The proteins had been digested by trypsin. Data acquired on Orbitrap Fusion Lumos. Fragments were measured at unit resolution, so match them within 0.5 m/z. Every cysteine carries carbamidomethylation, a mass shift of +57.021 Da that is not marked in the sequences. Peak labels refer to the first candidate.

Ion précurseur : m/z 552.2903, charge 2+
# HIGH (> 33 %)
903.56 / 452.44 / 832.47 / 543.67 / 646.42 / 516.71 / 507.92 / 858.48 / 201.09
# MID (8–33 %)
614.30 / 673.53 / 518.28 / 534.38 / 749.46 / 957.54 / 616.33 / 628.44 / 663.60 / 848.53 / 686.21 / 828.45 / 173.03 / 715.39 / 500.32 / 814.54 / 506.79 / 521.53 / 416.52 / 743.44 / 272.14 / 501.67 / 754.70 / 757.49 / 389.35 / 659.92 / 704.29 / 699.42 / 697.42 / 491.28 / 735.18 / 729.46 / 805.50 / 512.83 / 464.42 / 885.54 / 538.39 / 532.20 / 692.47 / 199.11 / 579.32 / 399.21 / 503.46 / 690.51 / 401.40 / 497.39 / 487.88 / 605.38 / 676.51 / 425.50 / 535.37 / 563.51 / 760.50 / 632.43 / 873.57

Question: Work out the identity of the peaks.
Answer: 389.35 (y(3) +LEK), 518.28 (y(4) +E), 646.42 (y(5) +K), 832.47 (y(6) +W), 903.56 (y(7) +A), 452.44 (y(7) 2+), 516.71 (y(8) 2+ +E), 201.09 (b(2) +AE), 272.14 (b(3) +A), 715.39 (b(6) +WKE), 828.45 (b(7) +L), 957.54 (b(8) +E), 500.32 (y(4)-H2O), 628.44 (y(5)-H2O), 885.54 (y(7)-H2O), 507.92 (y(8)-H2O 2+), 697.42 (b(6)-H2O), 173.03 (a(2)), 543.67 (precursor-H2O 2+)

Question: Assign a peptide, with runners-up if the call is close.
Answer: AEAWKELEK
Match probability: 99%

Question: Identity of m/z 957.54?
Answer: The ion b(8) accounts for m/z 957.54: the first 8 residues (AEAWKELE), charge 1+.

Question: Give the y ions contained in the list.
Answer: y3, y4, y5, y6, y7 and y8.